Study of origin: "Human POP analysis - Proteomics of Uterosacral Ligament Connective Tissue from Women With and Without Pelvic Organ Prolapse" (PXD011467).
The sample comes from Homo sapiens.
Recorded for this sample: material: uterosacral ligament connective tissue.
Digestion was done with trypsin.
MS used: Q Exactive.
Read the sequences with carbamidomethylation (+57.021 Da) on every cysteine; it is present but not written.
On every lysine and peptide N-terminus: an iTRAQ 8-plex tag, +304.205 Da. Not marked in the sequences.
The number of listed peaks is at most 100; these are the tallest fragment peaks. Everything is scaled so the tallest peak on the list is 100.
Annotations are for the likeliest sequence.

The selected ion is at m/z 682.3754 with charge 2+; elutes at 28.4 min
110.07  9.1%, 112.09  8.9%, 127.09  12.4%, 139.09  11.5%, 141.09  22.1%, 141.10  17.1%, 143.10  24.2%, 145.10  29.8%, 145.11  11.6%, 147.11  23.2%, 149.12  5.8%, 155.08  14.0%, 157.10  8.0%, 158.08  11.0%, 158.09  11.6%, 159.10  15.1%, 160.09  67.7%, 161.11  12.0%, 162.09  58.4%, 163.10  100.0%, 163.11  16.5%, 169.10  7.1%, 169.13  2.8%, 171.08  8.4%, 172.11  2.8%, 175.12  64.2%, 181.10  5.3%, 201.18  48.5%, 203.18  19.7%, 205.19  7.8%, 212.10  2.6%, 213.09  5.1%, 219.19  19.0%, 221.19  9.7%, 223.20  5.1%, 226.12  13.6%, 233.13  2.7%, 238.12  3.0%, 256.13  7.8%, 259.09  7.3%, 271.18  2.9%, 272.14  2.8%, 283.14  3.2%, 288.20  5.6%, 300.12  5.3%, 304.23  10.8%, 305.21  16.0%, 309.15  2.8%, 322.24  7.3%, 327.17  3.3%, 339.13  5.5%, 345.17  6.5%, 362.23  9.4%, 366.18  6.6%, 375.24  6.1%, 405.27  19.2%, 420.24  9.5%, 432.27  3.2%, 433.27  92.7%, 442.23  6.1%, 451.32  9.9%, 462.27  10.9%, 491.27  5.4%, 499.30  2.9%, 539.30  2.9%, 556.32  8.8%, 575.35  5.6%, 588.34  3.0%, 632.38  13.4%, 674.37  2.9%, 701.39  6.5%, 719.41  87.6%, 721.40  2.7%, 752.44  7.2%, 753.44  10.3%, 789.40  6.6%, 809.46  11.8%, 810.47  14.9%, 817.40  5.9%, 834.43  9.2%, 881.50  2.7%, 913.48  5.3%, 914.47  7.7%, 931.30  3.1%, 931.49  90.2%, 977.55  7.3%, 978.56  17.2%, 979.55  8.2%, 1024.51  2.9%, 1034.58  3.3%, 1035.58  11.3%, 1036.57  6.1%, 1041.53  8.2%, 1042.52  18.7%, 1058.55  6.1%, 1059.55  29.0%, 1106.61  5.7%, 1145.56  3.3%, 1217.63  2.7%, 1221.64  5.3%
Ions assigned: 175.12 -> y1; 288.20 -> y2; 375.24 -> y3; 462.27 -> y4; 575.35 -> y5; 632.38 -> y6; 719.41 -> y7; 834.43 -> y8; 931.49 -> y9; 433.27 -> b1; 789.40 -> b5; 158.09 -> y1-NH3; 271.18 -> y2-NH3; 701.39 -> y7-H2O; 817.40 -> y8-NH3; 913.48 -> y9-H2O; 914.47 -> y9-NH3; 1058.55 -> b8-H2O; 405.27 -> a1; 300.12 -> int PDS; 112.09 -> imm. R-NH3
Assignment: QPDSGISSIR, confident, 99%
Modifications: only the fixed ones | Precursor error: -3.5 ppm | Protein match: Dolichyl-diphosphooligosaccharide--protein glycosyltransferase subunit 1 (RPN1, P04843) | Species: Homo sapiens | Precursor neutral mass: 1362.736 Da